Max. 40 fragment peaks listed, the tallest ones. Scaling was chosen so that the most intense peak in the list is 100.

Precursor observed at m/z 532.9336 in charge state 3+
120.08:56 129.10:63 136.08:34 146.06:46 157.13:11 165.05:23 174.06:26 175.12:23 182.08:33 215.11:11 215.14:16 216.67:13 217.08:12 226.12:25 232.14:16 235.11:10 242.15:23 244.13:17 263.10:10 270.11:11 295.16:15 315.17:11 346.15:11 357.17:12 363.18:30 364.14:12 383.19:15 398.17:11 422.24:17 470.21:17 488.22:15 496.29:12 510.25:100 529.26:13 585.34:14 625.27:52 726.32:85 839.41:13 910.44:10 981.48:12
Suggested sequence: [+42.0106]-MDKAKAAITDFMGR
Est. probability: 99%
Alternative assignments: none found
Modifications: acetylation on the N-terminus
Calculated monoisotopic mass: 1595.7800 Da
Error: -0.6 ppm
Matched intensity: 63%
Cleavages seen: 11 of 13
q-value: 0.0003
Protein: Allergen (AA0117_g257, A0A177DTM5)
Residues whose order the peaks leave open: D2-A4
Fragment annotation: {"175.12": "y1", "232.14": "y2", "363.18": "y3", "510.25": "y4", "625.27": "y5", "726.32": "y6", "839.41": "y7", "910.44": "y8", "981.48": "y9", "174.06": "b1", "488.22": "b4", "215.11": "y2-NH3", "346.15": "y3-NH3", "470.21": "b4-H2O", "146.06": "a1", "215.14": "int IT", "217.08": "int TD", "235.11": "int DF-CO", "244.13": "int DK", "263.10": "int DF", "315.17": "int DKA", "120.08": "immonium F"}

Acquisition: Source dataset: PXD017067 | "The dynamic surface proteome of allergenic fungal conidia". The study profiles surface-exposed and secreted proteins of allergenic fungal conidia by trypsin shaving, comparing the Aspergillus fumigatus surface proteome across growth temperatures and germination stages, and extends the comparison to Alternaria alternata, Penicillium rubens and Cladosporium herbarum. The sample: organism: Alternaria alternata; material: resting conidia. Cleaved with trypsin. Measured on Q Exactive.